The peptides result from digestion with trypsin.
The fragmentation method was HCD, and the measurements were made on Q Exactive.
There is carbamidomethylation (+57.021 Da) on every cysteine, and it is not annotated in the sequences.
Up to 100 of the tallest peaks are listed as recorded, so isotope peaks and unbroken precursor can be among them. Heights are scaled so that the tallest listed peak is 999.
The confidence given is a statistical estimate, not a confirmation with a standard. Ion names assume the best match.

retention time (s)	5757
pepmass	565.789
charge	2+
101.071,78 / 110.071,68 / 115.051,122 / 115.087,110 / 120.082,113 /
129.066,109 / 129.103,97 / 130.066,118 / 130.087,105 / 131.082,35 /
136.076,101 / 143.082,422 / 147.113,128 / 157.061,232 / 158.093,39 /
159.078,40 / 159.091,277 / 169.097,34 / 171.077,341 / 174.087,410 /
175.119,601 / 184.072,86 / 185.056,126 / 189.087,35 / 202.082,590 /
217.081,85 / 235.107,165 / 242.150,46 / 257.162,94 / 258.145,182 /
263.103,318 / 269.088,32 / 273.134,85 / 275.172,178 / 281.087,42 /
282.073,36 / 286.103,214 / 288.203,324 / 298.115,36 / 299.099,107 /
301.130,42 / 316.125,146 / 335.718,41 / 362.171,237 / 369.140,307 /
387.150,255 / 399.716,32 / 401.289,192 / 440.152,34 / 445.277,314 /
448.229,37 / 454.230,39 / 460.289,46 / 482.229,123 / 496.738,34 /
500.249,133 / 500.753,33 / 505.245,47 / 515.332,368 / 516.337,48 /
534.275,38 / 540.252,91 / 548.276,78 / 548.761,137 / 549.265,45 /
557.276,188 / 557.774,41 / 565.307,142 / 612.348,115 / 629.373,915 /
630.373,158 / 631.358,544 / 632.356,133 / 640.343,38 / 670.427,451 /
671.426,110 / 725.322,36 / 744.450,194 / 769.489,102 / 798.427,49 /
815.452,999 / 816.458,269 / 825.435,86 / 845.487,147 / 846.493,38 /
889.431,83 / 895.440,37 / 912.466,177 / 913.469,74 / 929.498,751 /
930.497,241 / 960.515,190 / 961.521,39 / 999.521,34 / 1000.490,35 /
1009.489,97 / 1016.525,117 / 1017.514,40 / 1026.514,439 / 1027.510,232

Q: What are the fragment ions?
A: 158.09 y1-17; 159.09 immonium W; 174.09 a2; 175.12 y1; 184.07 b2-18; 185.06 b2-17; 202.08 b2; 273.13 internal NW-28; 288.20 y2; 298.12 b3-18; 299.10 b3-17; 301.13 internal NW; 316.13 b3; 399.72 y6-17^2+; 401.29 y3; 515.33 y4; 516.34 y4 isotope; 557.28 precursor-17^2+; 557.77 precursor-17^2+ isotope; 612.35 y5-17; 629.37 y5; 630.37 y5 isotope; 798.43 y6-17; 815.45 y6; 816.46 y6 isotope; 912.47 y7-17; 913.47 y7-17 isotope; 929.50 y7; 930.50 y7 isotope; 1016.53 y8

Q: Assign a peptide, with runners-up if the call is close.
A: NSNWNNLIR
Confidence in the match: 99%
Alternatives: none

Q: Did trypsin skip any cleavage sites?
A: Count: 0.

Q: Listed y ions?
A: y1, y2, y3, y4, y5, y6, y7 and y8.

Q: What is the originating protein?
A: Coiled-coil domain containing 134 (CCDC134, A0A8V0YA16, Gallus gallus), residues 169 to 177.